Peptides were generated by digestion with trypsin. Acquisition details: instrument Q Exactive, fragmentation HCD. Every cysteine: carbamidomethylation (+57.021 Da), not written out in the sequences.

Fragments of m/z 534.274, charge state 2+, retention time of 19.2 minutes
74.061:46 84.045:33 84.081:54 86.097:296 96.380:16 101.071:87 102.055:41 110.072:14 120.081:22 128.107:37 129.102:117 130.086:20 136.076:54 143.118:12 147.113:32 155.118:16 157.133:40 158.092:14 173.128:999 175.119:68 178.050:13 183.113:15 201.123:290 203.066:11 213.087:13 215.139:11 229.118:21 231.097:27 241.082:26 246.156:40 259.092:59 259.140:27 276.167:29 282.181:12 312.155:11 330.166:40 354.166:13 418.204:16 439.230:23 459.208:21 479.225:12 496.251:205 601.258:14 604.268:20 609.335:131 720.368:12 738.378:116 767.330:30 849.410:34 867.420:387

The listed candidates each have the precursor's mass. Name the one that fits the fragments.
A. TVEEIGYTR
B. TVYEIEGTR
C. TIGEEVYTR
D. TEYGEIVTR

A, TVEEIGYTR. The counts of b and y ions that match are 10 for A, 4 for B, 4 for C and 3 for D.

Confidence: confident
Peak identities:
- a1+, 74.06
- imm(E-H2O), 84.05
- imm(L/I), 86.10
- imm(E), 102.06
- imm(Y), 136.08
- y1-NH3+, 158.09
- a2+, 173.13
- y1+, 175.12
- b2-H2O+, 183.11
- b2+, 201.12
- internal-VE, 229.12
- internal-EE-CO, 231.10
- internal-EE-H2O, 241.08
- internal-EE, 259.09
- y2-NH3+, 259.14
- y2+, 276.17
- b3-H2O+, 312.16
- b3+, 330.17
- y3+, 439.23
- b4+, 459.21
- y4-NH3+, 479.23
- y4+, 496.25
- y5+, 609.34
- y6-H2O+, 720.37
- y6+, 738.38
- y7-H2O+, 849.41
- y7+, 867.42